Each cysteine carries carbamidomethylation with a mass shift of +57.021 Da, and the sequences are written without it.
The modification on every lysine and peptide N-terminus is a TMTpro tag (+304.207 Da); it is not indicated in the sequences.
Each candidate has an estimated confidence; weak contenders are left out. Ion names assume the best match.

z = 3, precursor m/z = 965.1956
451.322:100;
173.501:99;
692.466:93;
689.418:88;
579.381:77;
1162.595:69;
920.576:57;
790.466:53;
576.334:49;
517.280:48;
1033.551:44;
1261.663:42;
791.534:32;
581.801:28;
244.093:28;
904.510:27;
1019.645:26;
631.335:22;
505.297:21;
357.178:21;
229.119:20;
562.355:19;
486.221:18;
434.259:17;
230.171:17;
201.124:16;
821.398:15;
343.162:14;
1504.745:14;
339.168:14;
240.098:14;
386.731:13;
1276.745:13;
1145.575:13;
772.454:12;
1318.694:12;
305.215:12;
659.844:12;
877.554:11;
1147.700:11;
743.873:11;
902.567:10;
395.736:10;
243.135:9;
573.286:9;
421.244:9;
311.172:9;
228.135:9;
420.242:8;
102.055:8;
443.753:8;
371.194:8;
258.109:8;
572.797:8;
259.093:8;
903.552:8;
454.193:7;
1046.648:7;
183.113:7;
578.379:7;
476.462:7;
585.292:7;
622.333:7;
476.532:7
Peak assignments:
imm E	102.06
internal EV-CO	201.12
internal QV	228.14
internal EV	229.12
internal EQ-H2O	240.10
internal LE	243.14
internal NE	244.09
internal EQ	258.11
internal EE	259.09
tag ion	305.22
internal EQV-H2O	339.17
internal VGAD	343.16
internal EQV	357.18
internal LEQ	371.19
b1	434.26
y1	451.32
internal DLEQ	486.22
b2	505.30
y2-NH3	562.36
b3	576.33
y2	579.38
b4	689.42
y3	692.47
b5-H2O	772.45
b5	790.47
y4	791.53
y5-H2O	902.57
y5-NH3	903.55
b6	904.51
y5	920.58
y6	1019.65
b7	1033.55
b8-NH3	1145.58
y7	1147.70
b8	1162.60
b9	1261.66
y8	1276.75
b10	1318.69
b12	1504.75
Peptide call: EAALTNEEVGADLEQVEVLQK (confident, 99%)
Modifications: only the fixed ones
Molecular formula: C113[13C]14H211N27[15N]4O44
Error: +2.5 ppm
Bond coverage: 19 of 20
From protein: Spectrin alpha chain, non-erythrocytic 1 (Sptan1, P16546)
Position in protein: 1111-1131
Precursor neutral mass: 2892.565 Da

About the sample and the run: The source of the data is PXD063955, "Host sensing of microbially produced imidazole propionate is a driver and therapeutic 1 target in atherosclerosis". Sample source (organism): Mus musculus. Digestion was done with trypsin. The measurements used Orbitrap Fusion as the mass spectrometer and HCD for fragmentation.